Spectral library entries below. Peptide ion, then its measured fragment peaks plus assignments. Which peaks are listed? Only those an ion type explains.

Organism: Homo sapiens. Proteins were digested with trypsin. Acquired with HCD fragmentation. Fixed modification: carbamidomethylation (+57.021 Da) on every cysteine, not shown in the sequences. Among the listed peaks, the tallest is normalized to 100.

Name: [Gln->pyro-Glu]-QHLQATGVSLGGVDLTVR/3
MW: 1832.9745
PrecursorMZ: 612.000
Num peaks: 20
173.128 7 SL-CO internal
175.119 6 y1
201.123 5 SL internal
249.097 7 b2
362.184 5 b3
375.236 8 y3
444.223 6 b9-H2O^2+
488.320 23 y4
490.240 21 b4
561.279 17 b5
603.345 49 y5
644.312 20 b6-H2O
701.333 17 b7-H2O
719.349 8 b7
759.435 49 y7
816.455 100 y8
887.431 41 b9-H2O
905.450 15 b9
929.532 6 y9
1016.575 8 y10
Confidence: firm, 99%